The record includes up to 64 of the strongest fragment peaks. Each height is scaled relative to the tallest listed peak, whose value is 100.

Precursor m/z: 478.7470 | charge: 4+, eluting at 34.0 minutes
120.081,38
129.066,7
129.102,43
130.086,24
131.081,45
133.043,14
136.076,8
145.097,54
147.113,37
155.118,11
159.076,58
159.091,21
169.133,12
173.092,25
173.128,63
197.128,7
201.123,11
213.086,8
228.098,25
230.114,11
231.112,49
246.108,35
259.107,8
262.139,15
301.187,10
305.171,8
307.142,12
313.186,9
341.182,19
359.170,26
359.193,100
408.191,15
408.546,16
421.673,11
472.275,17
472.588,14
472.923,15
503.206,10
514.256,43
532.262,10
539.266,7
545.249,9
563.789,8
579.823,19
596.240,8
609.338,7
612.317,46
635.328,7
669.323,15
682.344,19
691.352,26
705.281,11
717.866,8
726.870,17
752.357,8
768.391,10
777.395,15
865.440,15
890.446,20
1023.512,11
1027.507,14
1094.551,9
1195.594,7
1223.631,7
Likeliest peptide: TGSITAGTPVHGSHHLPDK, probability 0.99
Modified residues: none
Theoretical neutral mass: 1910.9599 Da
Explained intensity: 68%
Backbone bonds with an ion: 14 of 18
From protein: Uncharacterized protein LOC113495989 isoform X1 (LOC113495989, A0A7E5VRB3)
Species: Trichoplusia ni
Precursor neutral mass: 1910.959 Da
Residues the ladder does not order: T1-G2, G7-T8, G12-H14
Matched peaks:
147.113	y1
262.139	y2
472.275	y4
609.338	y5
305.171	y5(2+)
890.446	y8
1027.507	y9
514.256	y9(2+)
563.789	y10(2+)
1223.631	y11
612.317	y11(2+)
408.546	y11(3+)
691.352	y13(2+)
726.870	y14(2+)
159.076	b2
246.108	b3
359.193	b4
777.395	b16(2+)
129.102	y1-18
130.086	y1-17
682.344	y13-18(2+)
717.866	y14-18(2+)
228.098	b3-18
341.182	b4-18
768.391	b9-18
131.081	a2
129.066	AG internal
145.097	TA-28 internal
169.133	PV-28 internal
173.092	TA internal
173.128	SI-28 internal
197.128	PV internal
201.123	SI internal
213.086	PD internal
230.114	TAG internal

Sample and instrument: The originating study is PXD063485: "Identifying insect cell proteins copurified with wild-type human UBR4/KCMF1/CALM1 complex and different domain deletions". The sample was obtained from Trichoplusia ni. Sample details: strain: High Five cells; material: purified recombinant human UBR4/KCMF1/CALM1 complex with copurified insect proteins; extract: HisTrap affinity and size-exclusion purification. The proteins underwent trypsin digestion. Run on Orbitrap Exploris 480, fragmented with HCD.